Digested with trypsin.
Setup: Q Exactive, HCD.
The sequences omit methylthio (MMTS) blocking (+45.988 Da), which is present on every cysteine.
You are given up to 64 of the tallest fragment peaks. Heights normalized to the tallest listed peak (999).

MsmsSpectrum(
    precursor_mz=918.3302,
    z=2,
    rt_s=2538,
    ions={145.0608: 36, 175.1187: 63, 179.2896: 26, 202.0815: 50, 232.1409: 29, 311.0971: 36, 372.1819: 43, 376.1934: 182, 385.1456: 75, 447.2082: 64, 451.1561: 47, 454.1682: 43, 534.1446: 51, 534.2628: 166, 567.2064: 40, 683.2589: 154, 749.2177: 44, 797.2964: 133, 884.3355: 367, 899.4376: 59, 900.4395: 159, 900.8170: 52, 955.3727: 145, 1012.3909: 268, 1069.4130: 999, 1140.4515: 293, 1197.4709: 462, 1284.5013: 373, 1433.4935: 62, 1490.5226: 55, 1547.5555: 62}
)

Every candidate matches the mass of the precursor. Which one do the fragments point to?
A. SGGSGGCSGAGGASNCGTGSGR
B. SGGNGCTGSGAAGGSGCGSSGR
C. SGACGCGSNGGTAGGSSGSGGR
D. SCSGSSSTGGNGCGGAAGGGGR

A fits best. Matched b and y ions: 18 for A, 6 for B, 5 for C and 2 for D.

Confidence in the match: confident, 99%
Annotated peaks: b2 at 145.0608, y1 at 175.1187, b3 at 202.0815, y2 at 232.1409, y4 at 376.1934, b6-H2O at 385.1456, b7-H2O at 534.1446, y6 at 534.2628, y7 at 683.2589, y8 at 797.2964, y9 at 884.3355, y10 at 955.3727, y11 at 1012.3909, y12 at 1069.4130, y13 at 1140.4515, y14 at 1197.4709, y15 at 1284.5013, y16 at 1433.4935, y17 at 1490.5226, y18 at 1547.5555